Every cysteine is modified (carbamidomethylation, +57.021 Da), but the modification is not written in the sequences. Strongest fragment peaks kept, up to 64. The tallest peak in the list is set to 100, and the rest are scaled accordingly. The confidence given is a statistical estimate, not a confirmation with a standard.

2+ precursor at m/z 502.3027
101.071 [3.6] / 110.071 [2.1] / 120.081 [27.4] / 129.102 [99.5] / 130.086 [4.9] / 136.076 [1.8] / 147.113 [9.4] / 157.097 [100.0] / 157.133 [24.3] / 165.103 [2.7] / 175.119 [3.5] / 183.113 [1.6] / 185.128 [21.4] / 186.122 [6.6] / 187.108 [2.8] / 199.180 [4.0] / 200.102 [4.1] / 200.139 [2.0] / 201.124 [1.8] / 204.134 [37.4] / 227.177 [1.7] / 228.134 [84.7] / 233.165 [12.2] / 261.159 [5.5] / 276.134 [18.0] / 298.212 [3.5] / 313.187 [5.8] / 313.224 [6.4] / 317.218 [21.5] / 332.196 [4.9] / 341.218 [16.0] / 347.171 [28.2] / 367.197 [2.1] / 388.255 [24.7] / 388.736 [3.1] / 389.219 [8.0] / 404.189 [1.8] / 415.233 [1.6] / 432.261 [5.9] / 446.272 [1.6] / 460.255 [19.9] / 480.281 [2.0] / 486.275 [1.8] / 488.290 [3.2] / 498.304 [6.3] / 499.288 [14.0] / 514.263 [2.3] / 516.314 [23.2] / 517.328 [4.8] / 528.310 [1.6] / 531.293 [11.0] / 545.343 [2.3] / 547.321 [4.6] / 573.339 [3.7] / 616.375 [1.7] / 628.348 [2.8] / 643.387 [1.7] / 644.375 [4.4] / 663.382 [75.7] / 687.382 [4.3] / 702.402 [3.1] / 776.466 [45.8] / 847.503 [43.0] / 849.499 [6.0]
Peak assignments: 101.071 = immonium Q; 120.081 = immonium F; 129.102 = a1; 130.086 = y1-NH3; 147.113 = y1; 157.097 = b1; 157.133 = internal-AL-CO; 185.128 = internal-AL; 186.122 = y2-H2O; 187.108 = y2-NH3; 200.102 = internal-QA; 200.139 = a2; 204.134 = y2; 228.134 = b2; 233.165 = internal-LF-CO; 261.159 = internal-LF; 276.134 = internal-FQ; 313.187 = internal-QAI; 313.224 = a3; 317.218 = y3; 332.196 = y6++; 341.218 = b3; 347.171 = internal-FQA; 388.255 = y4; 388.736 = y7++; 389.219 = internal-LFQ; 460.255 = internal-ALFQ; 488.290 = b4; 499.288 = y5-NH3; 516.314 = y5; 663.382 = y6; 687.382 = b6; 776.466 = y7; 847.503 = y8
Putative IDs:
  (carb)-LALFQAIGK - 0.99
Modifications: carbamylation on the N-terminus; Calculated mass: 1002.5862 Da; Share of listed intensity explained: 89%; Cleavages seen: 8 of 8; Precursor neutral mass: 1002.591 Da; Stretches of unproven order: none

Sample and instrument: The sample was obtained from Homo sapiens. Sample details: material: cell line; strain: SNU119. Proteins were digested with trypsin. Fragmentation | HCD.